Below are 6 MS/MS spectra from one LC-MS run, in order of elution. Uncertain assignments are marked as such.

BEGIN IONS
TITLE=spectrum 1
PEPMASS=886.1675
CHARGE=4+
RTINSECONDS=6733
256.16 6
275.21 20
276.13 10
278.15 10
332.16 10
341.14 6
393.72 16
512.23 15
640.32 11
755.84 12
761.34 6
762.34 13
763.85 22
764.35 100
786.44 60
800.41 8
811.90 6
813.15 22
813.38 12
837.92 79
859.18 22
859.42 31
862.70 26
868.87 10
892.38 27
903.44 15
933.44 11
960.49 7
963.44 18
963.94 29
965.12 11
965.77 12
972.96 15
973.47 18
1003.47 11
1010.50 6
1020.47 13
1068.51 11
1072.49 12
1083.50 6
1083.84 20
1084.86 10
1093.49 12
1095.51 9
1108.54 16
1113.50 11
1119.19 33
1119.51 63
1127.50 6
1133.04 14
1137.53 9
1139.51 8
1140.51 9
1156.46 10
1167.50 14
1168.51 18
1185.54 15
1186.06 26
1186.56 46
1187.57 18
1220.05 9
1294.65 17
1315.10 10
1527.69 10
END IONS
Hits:
1) AIADYLHQC(+57.02)GFEDTLN(+0.98)AFKQDANMPGELDKK at M+1	moderate, 65%
2) AIADYLHQC(+57.02)GFEDTLNAFKQ(+0.98)DANMPGELDKK at M+1	very weak, 15%
3) AIADYLHQC(+57.02)GFEDTLNAFKQDAN(+0.98)MPGELDKK at M+1	very weak, 5%
Source protein: Lissencephaly-1 homolog (v1g242515, A7S338)
Peak assignments under the best match: 256.16 = b(3), 275.21 = y(2), 393.72 = y(7)++, 512.23 = internal-PGELD, 786.44 = y(7), 837.92 = y(15)-NH3++, 1068.51 = y(19)++, 1072.49 = b(9), 1119.51 = y(29)+++, 1133.04 = y(20)++, 1220.05 = b(21)++, 1315.10 = y(23)++

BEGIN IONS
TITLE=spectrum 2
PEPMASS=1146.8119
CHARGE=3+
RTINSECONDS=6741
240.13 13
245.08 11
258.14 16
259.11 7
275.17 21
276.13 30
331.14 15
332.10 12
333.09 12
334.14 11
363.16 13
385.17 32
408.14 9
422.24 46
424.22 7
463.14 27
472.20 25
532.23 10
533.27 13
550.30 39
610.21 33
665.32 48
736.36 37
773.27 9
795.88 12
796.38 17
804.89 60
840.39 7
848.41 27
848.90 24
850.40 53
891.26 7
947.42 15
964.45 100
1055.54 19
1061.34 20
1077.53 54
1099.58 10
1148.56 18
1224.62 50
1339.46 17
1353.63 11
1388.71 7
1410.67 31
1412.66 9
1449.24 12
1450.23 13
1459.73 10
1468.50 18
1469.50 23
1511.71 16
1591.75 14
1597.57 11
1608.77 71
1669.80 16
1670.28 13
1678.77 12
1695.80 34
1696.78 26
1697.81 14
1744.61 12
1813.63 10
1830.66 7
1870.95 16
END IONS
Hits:
1) GLC(+57.02)GDM(+15.99)N(-17.03)GEQYDEFQSPTGEFLNNADQFQK	weak, 50%
2) GLC(+57.02)GDM(+15.99)NGEQ(-17.03)YDEFQSPTGEFLNNADQFQK	very weak, 15%
3) another sequence or form	very weak, 35%
The fragments leave the site open.
Peak assignments under the best match: 245.08 = internal-DE, 258.14 = y(2)-NH3, 275.17 = y(2), 276.13 = internal-FQ, 331.14 = b(3), 333.09 = internal-C(+57.02)GD, 334.14 = internal-GEF, 363.16 = internal-FQS, 385.17 = internal-PTGE, 408.14 = internal-YDE, 422.24 = y(3), 533.27 = y(4)-NH3, 550.30 = y(4), 665.32 = y(5), 736.36 = y(6), 795.88 = y(14)-H2O++, 796.38 = y(14)-NH3++, 804.89 = y(14)++, 848.41 = y(15)++, 850.40 = y(7), 947.42 = y(8)-NH3, 964.45 = y(8), 1077.53 = y(9), 1224.62 = y(10), 1339.46 = b(12), 1353.63 = y(11), 1410.67 = y(12), 1468.50 = b(13), 1469.50 = b(13) M+1, 1511.71 = y(13), 1591.75 = y(14)-NH3, 1597.57 = b(14)-H2O, 1608.77 = y(14), 1678.77 = y(15)-NH3, 1695.80 = y(15), 1813.63 = b(16)-NH3, 1830.66 = b(16)

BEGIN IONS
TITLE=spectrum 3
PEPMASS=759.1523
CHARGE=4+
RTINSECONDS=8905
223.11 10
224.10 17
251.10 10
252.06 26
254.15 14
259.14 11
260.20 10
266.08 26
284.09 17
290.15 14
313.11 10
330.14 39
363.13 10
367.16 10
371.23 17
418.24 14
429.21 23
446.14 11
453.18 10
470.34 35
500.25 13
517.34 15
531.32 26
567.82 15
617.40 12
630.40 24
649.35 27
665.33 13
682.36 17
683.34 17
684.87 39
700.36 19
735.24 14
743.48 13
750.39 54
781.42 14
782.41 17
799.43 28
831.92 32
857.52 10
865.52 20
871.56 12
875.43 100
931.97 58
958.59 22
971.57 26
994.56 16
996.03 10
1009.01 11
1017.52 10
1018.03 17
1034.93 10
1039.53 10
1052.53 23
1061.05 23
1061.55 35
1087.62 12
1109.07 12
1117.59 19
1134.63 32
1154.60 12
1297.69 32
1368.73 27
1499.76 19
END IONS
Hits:
1) SNQVASLVISK(+27.99)LSYM(+15.99)AYYNNLVLKDR	weak, 60%
2) SNQVASLVISKLS(+27.99)YM(+15.99)AYYNNLVLKDR	very weak, 15%
3) SNQVASLVIS(+27.99)KLSYM(+15.99)AYYNNLVLKDR	very weak, 10%
The fragments leave the site open.
Source protein: Vitellogenin (NEMVEDRAFT_v1g205229, A7S177)
Peak assignments under the best match: 223.11 = internal-SY-CO, 251.10 = internal-SY, 290.15 = y(2), 313.11 = b(3)-NH3, 330.14 = b(3), 371.23 = internal-VASL, 418.24 = y(3), 429.21 = b(4), 500.25 = b(5), 531.32 = y(4), 567.82 = y(9)++, 630.40 = y(5), 649.35 = y(10)++, 682.36 = b(7)-H2O, 683.34 = b(7)-NH3, 684.87 = y(11)++, 700.36 = b(7), 743.48 = y(6), 781.42 = b(8)-H2O, 782.41 = b(8)-NH3, 799.43 = b(8), 857.52 = y(7), 971.57 = y(8), 1009.01 = y(16)-H2O++, 1018.03 = y(16)++, 1052.53 = y(17)-H2O++, 1061.55 = y(17)++, 1109.07 = y(18)-H2O++, 1117.59 = y(9)-NH3, 1134.63 = y(9), 1297.69 = y(10), 1368.73 = y(11)

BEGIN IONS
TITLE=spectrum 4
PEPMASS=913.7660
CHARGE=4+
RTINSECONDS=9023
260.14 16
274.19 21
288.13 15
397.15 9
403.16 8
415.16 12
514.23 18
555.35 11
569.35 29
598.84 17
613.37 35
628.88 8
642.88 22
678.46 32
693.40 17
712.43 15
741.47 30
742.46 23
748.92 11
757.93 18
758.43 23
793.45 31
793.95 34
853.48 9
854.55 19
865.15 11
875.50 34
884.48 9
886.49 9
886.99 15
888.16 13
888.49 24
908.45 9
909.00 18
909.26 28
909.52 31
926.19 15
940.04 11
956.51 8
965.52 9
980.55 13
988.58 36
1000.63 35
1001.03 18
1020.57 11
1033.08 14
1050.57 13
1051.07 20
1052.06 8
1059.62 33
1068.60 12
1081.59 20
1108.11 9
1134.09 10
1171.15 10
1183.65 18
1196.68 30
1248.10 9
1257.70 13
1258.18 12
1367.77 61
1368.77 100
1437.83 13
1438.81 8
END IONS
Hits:
1) RPLLVVPPGAHFTEAWSAAVLGALHALYVPIEVR at M+2	very strong, 99%
PTMs: none; Source protein: Cytosol aminopeptidase domain-containing protein (NEMVEDRAFT_v1g189660, A7SGM8); Residues the ladder does not order: R1-V6, P7-A10, S17-A18, G22-A23, P30-E32, V33-R34
Peak assignments: 274.19 = y(2), 569.35 = b(11)++, 598.84 = y(10)++, 613.37 = y(5), 642.88 = b(12)++, 678.46 = b(6), 693.40 = b(13)++, 712.43 = y(6), 748.92 = b(14)-H2O++, 757.93 = b(14)++, 758.43 = b(14)++ M+1, 793.45 = b(15)++, 793.95 = b(15)++ M+1, 875.50 = y(7), 886.49 = b(16)++, 886.99 = b(16)++ M+1, 888.16 = b(26)+++, 888.49 = b(26)+++ M+1, 909.00 = precursor-NH3++++, 909.26 = precursor-NH3++++ M+1, 909.52 = precursor-NH3++++ M+2, 940.04 = y(18)++, 956.51 = b(18)-H2O++, 965.52 = b(18)++, 988.58 = y(8), 1000.63 = b(10), 1001.03 = b(19)++, 1033.08 = y(19)++, 1050.57 = b(20)++, 1051.07 = b(20)++ M+1, 1059.62 = y(9), 1068.60 = y(20)++, 1171.15 = b(23)++, 1183.65 = y(22)++, 1196.68 = y(10), 1368.77 = b(13)-NH3, 1437.83 = y(13)

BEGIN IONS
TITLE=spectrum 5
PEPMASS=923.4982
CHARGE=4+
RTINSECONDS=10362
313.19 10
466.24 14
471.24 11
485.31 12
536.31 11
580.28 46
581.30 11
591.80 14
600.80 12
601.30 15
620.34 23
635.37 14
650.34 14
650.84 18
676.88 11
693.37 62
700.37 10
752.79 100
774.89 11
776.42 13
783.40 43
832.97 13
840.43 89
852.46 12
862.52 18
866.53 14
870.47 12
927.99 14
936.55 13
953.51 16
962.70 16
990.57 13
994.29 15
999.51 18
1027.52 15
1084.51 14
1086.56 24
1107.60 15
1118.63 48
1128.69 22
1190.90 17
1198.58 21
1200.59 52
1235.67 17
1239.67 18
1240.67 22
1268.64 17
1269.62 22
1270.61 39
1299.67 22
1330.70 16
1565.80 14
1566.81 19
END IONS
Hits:
1) KVPALQYLYYLAQIGIAMSPLSNNSLFLNYQR at M+2	strong, 90%
PTMs: none; Source protein: AMP deaminase (NEMVEDRAFT_v1g188407, A7SD62); Residues the ladder does not order: K1-Y10, A12-Q13, G15-S19, P20-S22, N23-S25, Y30-R32
Peak assignments: 313.19 = internal-ALQ, 466.24 = y(3), 580.28 = y(4), 620.34 = b(10)++, 676.88 = b(11)++, 693.37 = y(5), 774.89 = y(13)-NH3++, 776.42 = b(13)++, 783.40 = y(13)++, 832.97 = b(14)++, 840.43 = y(6), 953.51 = y(7), 1239.67 = b(10), 1240.67 = b(10) M+1, 1268.64 = y(10), 1565.80 = y(13), 1566.81 = y(13) M+1

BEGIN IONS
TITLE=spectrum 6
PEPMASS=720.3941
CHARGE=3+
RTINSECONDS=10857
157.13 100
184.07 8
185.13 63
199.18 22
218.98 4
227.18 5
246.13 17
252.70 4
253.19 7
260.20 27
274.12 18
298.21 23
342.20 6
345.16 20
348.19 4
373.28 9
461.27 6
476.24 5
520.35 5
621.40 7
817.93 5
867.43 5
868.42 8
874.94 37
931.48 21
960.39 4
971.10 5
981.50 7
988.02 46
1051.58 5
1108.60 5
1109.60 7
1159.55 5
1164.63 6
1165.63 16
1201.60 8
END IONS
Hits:
1) AILLDAFTIAGSDEVTFILK with a sodium ion in place of a proton (+21.982 Da); the site is not settled	weak, 40%
2) another sequence or form	weak, 60%
Peak assignments: 157.13 = a(2), 185.13 = b(2), 199.18 = internal-IL-CO, 227.18 = internal-IL, 260.20 = y(2), 298.21 = b(3), 348.19 = internal-VTF, 373.28 = y(3), 461.27 = internal-VTFI, 520.35 = y(4), 621.40 = y(5), 874.94 = y(16)++, 931.48 = y(17)++, 988.02 = y(18)++, 1051.58 = b(10), 1108.60 = b(11)

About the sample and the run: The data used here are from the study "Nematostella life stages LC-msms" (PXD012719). The biological source of the sample is Nematostella vectensis. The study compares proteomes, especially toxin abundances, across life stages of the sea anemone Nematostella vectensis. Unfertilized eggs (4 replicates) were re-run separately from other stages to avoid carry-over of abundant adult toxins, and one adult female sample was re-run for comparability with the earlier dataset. Digestion was done with trypsin. Instrument = Q Exactive; fragmentation = HCD.